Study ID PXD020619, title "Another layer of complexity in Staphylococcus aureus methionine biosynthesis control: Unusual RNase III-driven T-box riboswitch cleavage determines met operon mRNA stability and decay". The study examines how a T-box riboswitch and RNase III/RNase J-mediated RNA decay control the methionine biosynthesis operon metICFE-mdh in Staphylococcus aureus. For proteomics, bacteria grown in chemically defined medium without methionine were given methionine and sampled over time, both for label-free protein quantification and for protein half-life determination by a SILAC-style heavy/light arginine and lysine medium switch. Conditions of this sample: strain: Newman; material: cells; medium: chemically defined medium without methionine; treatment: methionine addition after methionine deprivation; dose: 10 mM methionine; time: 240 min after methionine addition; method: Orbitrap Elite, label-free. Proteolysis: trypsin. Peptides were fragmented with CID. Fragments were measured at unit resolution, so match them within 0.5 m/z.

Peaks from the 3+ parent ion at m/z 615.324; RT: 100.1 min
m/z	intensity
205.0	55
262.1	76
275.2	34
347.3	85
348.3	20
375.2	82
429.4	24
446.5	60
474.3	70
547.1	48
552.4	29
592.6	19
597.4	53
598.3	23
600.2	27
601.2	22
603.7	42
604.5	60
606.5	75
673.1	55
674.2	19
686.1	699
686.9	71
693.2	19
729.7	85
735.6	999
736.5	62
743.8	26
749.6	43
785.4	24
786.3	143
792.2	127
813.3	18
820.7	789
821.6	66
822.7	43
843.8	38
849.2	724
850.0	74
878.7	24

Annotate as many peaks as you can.
y2 (275.2); y11(2+) (604.5); y12(2+) (686.1); y13(2+) (735.6); y14(2+) (792.2); y15(2+) (820.7); y16(2+) (849.2); b2 (205.0); b3 (262.1); b4 (375.2); b5 (474.3); b15(2+) (785.4); a4 (347.3)

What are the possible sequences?
1) FGGLVYDTLGFNAVDKK (99%)

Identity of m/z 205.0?
m/z 205.0 is b2: the first 2 residues (FG), charge 1+.

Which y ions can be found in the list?
y2, y11, y12, y13, y14, y15 and y16.